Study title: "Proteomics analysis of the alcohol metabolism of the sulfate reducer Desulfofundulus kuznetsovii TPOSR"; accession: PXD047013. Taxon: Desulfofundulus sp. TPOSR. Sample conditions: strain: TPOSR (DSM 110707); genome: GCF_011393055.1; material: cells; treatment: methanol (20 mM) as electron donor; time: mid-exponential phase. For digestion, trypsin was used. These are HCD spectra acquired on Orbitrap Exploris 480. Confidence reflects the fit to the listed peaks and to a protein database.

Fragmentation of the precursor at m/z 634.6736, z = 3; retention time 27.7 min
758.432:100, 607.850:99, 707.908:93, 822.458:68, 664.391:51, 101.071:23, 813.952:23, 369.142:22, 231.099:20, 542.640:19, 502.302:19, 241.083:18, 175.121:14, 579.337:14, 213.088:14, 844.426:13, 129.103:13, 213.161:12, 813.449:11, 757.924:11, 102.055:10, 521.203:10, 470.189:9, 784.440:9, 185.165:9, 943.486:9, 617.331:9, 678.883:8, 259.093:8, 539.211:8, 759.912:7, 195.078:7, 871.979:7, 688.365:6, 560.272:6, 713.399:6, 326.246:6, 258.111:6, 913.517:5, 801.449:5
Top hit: EEQTSLGSIRIADEVVR [confident, 99%]
Modifications: none
Elemental formula: C79H136N24O30
Monoisotopic mass: 1900.9854 Da
Matched intensity: 78%
Cleavages seen: 11 of 16
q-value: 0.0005
Neutral mass: 1900.999 Da
Assignments: y14++ 758.432, y11++ 607.850, y13++ 707.908, y15++ 822.458, y12++ 664.391, immonium Q 101.071, y15-NH3++ 813.952, b3-H2O 369.142, a2 231.099, y4 502.302, b2-H2O 241.083, y1 175.121, y10++ 579.337, y15-H2O++ 813.449, a1 102.055, b4-H2O 470.189, y5 617.331, b2 259.093, y6 688.365, int. EQ 258.111, y7 801.449